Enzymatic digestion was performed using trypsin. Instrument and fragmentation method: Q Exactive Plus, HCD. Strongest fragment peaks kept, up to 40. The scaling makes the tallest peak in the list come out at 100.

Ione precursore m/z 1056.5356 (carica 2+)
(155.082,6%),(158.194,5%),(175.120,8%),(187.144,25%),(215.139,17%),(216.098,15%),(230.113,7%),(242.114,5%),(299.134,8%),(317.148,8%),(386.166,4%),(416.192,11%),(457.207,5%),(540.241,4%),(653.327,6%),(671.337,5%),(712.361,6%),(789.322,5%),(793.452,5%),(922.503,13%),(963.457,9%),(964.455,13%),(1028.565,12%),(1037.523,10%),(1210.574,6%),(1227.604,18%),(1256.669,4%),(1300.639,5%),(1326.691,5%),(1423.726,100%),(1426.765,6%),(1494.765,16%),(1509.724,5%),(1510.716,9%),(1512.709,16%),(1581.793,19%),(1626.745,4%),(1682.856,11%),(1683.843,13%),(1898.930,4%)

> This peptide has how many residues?
It contains 19 residues.

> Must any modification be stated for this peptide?
Yes. Present: oxidation to kynurenine on W10.

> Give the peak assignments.
175.120 = y1 +R, 793.452 = y7, 922.503 = y8 +E, 1037.523 = y9 +D, 1227.604 = y10 +W(kyn), 1423.726 = y12 +PV, 712.361 = y12²⁺, 1494.765 = y13 +A, 1581.793 = y14 +S, 1682.856 = y15 +T, 215.139 = b2 +TI, 1210.574 = y10-NH3, 671.337 = b7-H2O, 187.144 = a2, 216.098 = internal SQ, 230.113 = internal QT, 299.134 = internal SQT-H2O, 317.148 = internal SQT

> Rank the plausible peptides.
TISQTSAPVW(kyn)DESASFLIR
Posterior probability: 90%